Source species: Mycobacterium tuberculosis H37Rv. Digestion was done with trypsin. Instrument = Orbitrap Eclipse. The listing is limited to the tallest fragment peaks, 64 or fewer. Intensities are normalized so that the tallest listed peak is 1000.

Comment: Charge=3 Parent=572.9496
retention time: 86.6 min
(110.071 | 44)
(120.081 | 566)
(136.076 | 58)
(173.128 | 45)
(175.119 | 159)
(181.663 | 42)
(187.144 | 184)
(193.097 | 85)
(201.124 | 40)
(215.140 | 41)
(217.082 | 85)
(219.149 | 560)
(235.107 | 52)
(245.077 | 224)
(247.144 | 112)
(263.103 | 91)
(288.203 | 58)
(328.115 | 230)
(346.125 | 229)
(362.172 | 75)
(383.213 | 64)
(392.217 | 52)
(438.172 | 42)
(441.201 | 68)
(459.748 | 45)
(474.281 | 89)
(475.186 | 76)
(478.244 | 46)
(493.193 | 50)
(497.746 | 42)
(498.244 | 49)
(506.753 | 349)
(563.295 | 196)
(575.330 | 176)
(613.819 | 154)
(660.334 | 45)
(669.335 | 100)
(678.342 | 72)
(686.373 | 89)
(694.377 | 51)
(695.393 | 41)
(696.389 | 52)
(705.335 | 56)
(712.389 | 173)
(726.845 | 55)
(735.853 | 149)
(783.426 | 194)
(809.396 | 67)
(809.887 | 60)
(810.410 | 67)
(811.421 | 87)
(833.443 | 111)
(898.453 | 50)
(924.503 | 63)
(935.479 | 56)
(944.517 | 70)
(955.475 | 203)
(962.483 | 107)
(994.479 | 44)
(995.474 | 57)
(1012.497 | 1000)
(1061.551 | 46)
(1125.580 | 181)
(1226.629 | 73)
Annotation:
110.071 → immonium H
120.081 → immonium F
175.119 → y1
187.144 → int. TI-28
215.140 → int. TI
217.082 → int. DE-28
219.149 → a2
235.107 → int. FD-28
245.077 → int. DE
247.144 → b2
263.103 → int. FD
288.203 → y2
328.115 → int. DET-18
346.125 → int. DET
362.172 → b3
383.213 → y6-18^2
392.217 → y6^2
474.281 → y3
478.244 → y8^2
493.193 → int. FDET
497.746 → y9-18^2
498.244 → y9-17^2
506.753 → y9^2
563.295 → y10^2
575.330 → y4
613.819 → y11^2
669.335 → y12-18^2
678.342 → y12^2
694.377 → y5-18
712.389 → y5
726.845 → y13-18^2
735.853 → y13^2
783.426 → y6
898.453 → y7
955.475 → y8
994.479 → y9-18
995.474 → y9-17
1012.497 → y9
1125.580 → y10
1226.629 → y11
Sequences that fit:
  VFDETIGGDAHTWLR: 99%
Formula: C77H113N21O24
Precursor mass error: +0.1 ppm
Explained intensity: 81%
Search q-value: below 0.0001
Species: Mycobacterium tuberculosis
Measured neutral mass: 1715.827 Da
Order taken from the database: V1-F2
Likely also present: AGADGVDAVEFGFVAHR [z=3] - y6 686.373, y7 833.443, y8 962.483, y9 1061.551